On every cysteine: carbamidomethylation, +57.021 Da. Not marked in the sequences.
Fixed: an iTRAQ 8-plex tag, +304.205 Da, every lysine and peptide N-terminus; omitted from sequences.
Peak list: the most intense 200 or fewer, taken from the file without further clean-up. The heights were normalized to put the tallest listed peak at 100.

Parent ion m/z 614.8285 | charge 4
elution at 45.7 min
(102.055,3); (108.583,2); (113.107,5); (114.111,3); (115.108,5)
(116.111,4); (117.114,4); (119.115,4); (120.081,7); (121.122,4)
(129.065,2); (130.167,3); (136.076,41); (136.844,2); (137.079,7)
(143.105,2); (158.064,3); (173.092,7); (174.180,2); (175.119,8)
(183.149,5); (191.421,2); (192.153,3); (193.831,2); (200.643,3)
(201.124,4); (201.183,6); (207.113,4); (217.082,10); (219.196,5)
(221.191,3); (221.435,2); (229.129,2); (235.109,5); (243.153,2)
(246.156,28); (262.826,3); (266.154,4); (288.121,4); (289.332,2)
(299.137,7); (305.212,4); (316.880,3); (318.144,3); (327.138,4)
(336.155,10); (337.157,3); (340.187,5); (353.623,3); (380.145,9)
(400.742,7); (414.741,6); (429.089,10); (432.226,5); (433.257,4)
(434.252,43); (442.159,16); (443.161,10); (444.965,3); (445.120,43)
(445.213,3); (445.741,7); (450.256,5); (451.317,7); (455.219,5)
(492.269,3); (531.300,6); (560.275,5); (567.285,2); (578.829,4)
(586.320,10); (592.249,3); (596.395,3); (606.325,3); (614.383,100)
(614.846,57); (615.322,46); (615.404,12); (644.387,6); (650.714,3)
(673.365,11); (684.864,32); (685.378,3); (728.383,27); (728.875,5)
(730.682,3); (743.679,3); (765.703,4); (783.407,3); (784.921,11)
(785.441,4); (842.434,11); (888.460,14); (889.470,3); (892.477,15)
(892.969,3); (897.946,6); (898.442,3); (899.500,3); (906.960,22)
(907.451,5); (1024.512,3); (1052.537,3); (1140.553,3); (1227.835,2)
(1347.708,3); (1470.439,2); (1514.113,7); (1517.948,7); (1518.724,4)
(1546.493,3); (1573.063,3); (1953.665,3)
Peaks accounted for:
  102.055 imm. E
  113.107 reporter ion
  114.111 reporter ion
  115.108 reporter ion
  116.111 reporter ion
  117.114 reporter ion
  119.115 reporter ion
  121.122 reporter ion
  175.119 y1
  201.124 LS internal
  229.129 y2-17
  246.156 y2
  305.212 tag ion
  340.187 PIE internal
  432.226 y4
  434.252 b1
  455.219 PIED internal
  492.269 y9-17^2
  531.300 b2
  560.275 y5
  578.829 y10^2
  644.387 b3
  673.365 y6
  684.864 y12^2
  728.383 y13^2
  728.875 b10^2
  784.921 y14^2
  842.434 y15^2
  888.460 b5
  889.470 b5 M+1
  892.477 b13^2
  892.969 b13^2 M+1
  897.946 y16-18^2
  898.442 y16-18^2 M+1
  906.960 y16^2
  907.451 y16^2 M+1
Possible peptides:
1) EPIEDLSPDRVLDLQADAR (very high)
Chemical formula: C98[13C]7H174N29[15N]O37; Bonds covered: 14 of 18; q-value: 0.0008; Observed mass: 2455.285 Da; Stretches of unproven order: P8-D9, V11-D13, A16-D17

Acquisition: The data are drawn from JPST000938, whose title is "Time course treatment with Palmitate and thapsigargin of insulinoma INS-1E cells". Derived from Rattus rattus. Experimental condition: material: INS-1E insulinoma cells; strain: INS-1E. Digestion of the proteins employed trypsin. Note that the data were acquired on LTQ Orbitrap Velos with HCD fragmentation.